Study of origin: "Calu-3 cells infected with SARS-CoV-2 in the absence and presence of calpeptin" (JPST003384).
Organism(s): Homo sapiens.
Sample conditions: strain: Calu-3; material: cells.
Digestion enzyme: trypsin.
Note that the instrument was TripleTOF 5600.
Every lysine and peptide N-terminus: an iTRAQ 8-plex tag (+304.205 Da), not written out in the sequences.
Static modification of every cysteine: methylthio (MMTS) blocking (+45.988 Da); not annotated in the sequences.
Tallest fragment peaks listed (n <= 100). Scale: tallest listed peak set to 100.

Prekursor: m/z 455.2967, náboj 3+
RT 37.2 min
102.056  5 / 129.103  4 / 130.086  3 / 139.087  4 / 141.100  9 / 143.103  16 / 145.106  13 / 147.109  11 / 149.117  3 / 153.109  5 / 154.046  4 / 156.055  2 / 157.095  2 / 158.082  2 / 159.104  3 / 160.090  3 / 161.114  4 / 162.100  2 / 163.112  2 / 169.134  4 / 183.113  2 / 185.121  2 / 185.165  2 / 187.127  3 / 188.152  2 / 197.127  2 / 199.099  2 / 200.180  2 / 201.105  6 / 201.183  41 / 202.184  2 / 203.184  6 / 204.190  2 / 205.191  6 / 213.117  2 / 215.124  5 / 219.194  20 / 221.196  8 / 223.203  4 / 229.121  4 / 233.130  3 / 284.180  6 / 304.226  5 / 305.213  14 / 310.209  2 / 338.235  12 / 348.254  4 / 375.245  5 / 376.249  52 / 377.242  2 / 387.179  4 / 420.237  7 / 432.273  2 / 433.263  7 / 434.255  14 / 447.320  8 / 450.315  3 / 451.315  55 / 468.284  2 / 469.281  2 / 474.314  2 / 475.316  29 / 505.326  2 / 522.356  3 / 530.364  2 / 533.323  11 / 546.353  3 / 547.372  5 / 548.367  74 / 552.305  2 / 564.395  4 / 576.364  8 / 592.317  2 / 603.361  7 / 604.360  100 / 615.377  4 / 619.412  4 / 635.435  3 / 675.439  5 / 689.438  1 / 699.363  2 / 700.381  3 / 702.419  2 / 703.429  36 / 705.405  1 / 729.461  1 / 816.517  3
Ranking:
#1 AVEVLPK - 98%
Modified residues: only the fixed ones | Calculated mass: 1362.8696 Da | Precursor mass error: -1.0 ppm | Backbone bonds with an ion: 6 of 6 | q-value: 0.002 | Source protein: Gelsolin (GSN, P06396)
Fragment matches:
* 102.056 = imm E
* 305.213 = tag ion
* 348.254 = a1
* 376.249 = b1
* 447.320 = a2
* 451.315 = y1
* 475.316 = b2
* 548.367 = y2
* 576.364 = a3
* 604.360 = b3
* 703.429 = b4
* 816.517 = b5